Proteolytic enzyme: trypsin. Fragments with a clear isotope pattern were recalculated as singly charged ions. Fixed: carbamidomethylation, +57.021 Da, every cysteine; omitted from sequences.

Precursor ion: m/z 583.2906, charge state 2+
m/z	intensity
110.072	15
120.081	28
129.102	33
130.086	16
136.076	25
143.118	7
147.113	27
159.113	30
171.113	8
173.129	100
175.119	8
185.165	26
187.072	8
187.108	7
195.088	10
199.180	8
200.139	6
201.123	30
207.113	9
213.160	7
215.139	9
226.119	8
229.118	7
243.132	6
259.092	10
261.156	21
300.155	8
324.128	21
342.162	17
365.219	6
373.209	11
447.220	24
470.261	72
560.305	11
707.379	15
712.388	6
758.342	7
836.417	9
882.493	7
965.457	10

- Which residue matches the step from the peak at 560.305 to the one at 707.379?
  The residue mass of phenylalanine (F) is 147.068, which matches the gap of 147.074.

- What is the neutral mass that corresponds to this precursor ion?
  Taking the proton mass 1.00728 off the m/z and then multiplying by 2 gives 1164.567 Da.

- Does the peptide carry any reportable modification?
  No modification to report.

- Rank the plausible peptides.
  SLEEFLGENK
Confidence: very high

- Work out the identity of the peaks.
  120.081 is imm F, 129.102 is y1-H2O, 130.086 is y1-NH3, 143.118 is LG-CO internal, 147.113 is y1, 171.113 is LG internal, 173.129 is a2, 187.072 is GE internal, 201.123 is b2, 215.139 is LE-CO internal, 243.132 is LE internal, 259.092 is EE internal, 261.156 is y2, 300.155 is LGE internal, 447.220 is y4, 560.305 is y5, 707.379 is y6, 836.417 is y7, 965.457 is y8

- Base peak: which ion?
  That peak, m/z 173.129, is a2: the first 2 residues (SL), charge 1+, minus CO.

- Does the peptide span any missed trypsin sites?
  No missed sites.

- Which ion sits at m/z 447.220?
  For m/z 447.220, the assignment is y4: the last 4 residues (GENK), charge 1+.

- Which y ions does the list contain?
  y1, y2, y4, y5, y6, y7 and y8.